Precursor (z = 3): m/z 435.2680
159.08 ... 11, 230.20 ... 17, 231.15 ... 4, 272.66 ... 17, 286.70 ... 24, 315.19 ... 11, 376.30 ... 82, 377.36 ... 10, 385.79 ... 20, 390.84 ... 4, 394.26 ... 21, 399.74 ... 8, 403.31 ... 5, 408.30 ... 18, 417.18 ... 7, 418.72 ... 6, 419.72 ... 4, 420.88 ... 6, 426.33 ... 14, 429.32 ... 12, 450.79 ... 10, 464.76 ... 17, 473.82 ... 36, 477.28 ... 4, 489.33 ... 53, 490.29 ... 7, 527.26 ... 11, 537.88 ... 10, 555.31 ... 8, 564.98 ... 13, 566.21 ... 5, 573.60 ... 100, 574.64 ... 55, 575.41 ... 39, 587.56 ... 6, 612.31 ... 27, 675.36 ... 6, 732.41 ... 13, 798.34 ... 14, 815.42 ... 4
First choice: (tmt)-RGEGWLK(tmt) - 0.99
Formula: C54[13C]8H100N14[15N]2O14
Calculated monoisotopic mass: 1302.7814 Da
Matched intensity: 41%
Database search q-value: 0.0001
Protein: DNA ligase 4 (LIG4, P49917)
Protein positions: 443-449
Species: Homo sapiens
Neutral mass: 1302.782 Da
Order taken from the database: R1-E3
Peak identities:
159.08  imm(W)
286.70  b3++
315.19  b4++
376.30  y1
377.36  y1 isotope
408.30  b5++
426.33  b2-NH3
429.32  precursor-H2O+++
450.79  y6-H2O++
464.76  b6++
489.33  y2
490.29  y2 isotope
555.31  b3-NH3
675.36  y3
732.41  y4
815.42  b5

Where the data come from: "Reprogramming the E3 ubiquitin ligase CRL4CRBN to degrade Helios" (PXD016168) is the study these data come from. The sample was taken from Homo sapiens. The sample: run type: fraction series; strain: Jurkat; material: cells; health: T-cell acute lymphoblastic leukemia cell line; time: 4 hours; tmt channels: vehicle (DMSO) x3, ALV1 1 µM, ALV2 1 µM; fraction: 6. Digested with trypsin. MS2 spectra: CID, acquired on Orbitrap Fusion Lumos. Fragment tolerance: 0.5 m/z.